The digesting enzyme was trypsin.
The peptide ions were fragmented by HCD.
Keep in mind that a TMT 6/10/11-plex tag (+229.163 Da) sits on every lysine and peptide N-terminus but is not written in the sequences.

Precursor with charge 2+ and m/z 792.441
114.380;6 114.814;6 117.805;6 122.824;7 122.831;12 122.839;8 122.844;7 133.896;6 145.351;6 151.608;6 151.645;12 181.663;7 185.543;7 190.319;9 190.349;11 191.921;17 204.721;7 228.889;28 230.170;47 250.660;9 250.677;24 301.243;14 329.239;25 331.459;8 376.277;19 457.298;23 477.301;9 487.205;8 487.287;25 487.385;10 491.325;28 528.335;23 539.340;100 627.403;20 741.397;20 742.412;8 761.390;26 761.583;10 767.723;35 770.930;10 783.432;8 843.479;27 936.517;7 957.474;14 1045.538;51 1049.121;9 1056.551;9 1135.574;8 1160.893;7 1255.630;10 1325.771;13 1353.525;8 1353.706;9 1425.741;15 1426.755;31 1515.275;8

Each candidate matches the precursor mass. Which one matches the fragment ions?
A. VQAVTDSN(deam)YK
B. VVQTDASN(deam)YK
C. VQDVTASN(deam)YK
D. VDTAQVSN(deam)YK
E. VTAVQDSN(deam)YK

VQAVTDSN(deam)YK, listed as A.

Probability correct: 0.99
Labelled peaks: 230.170 whole tag, 301.243 a1, 329.239 b1, 376.277 y1, 457.298 b2, 528.335 b3, 539.340 y2, 627.403 b4, 741.397 y4, 783.432 prec-H2O^2+, 843.479 b6, 957.474 y6, 1045.538 b8, 1056.551 y7, 1255.630 y9